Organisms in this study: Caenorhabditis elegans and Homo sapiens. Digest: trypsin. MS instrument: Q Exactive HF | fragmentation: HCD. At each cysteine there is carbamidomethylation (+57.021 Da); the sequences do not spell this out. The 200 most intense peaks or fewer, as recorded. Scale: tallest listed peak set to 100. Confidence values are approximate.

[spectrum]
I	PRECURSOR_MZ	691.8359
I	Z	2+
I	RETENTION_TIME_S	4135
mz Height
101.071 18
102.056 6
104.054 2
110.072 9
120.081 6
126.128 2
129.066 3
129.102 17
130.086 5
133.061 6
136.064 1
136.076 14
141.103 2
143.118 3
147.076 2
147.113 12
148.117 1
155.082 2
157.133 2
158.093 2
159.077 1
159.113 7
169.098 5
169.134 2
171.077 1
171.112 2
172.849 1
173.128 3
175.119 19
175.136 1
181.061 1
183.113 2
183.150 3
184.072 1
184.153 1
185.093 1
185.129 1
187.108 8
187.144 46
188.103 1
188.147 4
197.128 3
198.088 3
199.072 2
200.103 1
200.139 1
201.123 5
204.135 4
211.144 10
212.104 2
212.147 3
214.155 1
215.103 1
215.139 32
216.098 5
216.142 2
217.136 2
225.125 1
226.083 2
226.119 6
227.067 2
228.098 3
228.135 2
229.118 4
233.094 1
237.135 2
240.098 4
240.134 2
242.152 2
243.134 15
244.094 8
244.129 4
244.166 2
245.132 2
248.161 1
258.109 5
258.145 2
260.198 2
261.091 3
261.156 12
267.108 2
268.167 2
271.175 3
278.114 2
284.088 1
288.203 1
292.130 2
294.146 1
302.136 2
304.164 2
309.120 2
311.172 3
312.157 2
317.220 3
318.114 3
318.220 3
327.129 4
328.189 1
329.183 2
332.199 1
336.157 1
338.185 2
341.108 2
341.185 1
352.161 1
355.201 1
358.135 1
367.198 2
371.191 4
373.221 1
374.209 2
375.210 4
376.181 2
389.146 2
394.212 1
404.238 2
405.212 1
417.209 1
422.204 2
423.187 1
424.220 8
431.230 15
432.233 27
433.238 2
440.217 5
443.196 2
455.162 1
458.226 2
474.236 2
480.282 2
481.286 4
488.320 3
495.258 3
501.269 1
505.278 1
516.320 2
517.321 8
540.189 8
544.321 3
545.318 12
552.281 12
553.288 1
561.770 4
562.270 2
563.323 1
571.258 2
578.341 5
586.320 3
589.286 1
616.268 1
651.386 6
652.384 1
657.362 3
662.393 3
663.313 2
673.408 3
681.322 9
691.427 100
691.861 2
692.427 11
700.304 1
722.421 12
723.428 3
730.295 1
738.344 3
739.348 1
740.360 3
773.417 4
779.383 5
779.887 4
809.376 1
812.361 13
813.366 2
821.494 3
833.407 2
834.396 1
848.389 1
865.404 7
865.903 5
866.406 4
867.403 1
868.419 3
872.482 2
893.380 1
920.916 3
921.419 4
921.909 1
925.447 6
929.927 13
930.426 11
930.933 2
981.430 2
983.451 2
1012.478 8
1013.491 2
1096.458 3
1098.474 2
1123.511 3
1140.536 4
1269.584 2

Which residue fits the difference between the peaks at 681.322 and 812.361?
Gap: 131.039 | Match: methionine (M) | Residue mass: 131.040

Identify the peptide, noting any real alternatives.
IEQSLMEGAYNK (99%)

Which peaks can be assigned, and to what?
imm(Q)	101.07
imm(E)	102.06
imm(M)	104.05
y1-H2O	129.10
y1-NH3	130.09
imm(Y)	136.08
y1	147.11
y1 M+1	148.12
a2	215.14
a2 M+1	216.14
b2-H2O	225.13
EGA-H2O internal	240.10
b2	243.13
y2-NH3	244.13
y2-NH3 M+1	245.13
EGA internal	258.11
y2	261.16
GAY internal	292.13
QSL-H2O internal	311.17
MEG internal	318.11
QSL internal	329.18
b3	371.19
y3	424.22
b4-H2O	440.22
b4	458.23
y4	495.26
y5	552.28
y5 M+1	553.29
y10-H2O 2+	561.77
y10-H2O 2+ M+1	562.27
y6-H2O	663.31
y6	681.32
y7	812.36
y7 M+1	813.37
y8	925.45
y9	1012.48
y9 M+1	1013.49
y10-NH3	1123.51
y10	1140.54
y11	1269.58

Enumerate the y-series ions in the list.
y1, y2, y3, y4, y5, y6, y7, y8, y9, y10 and y11.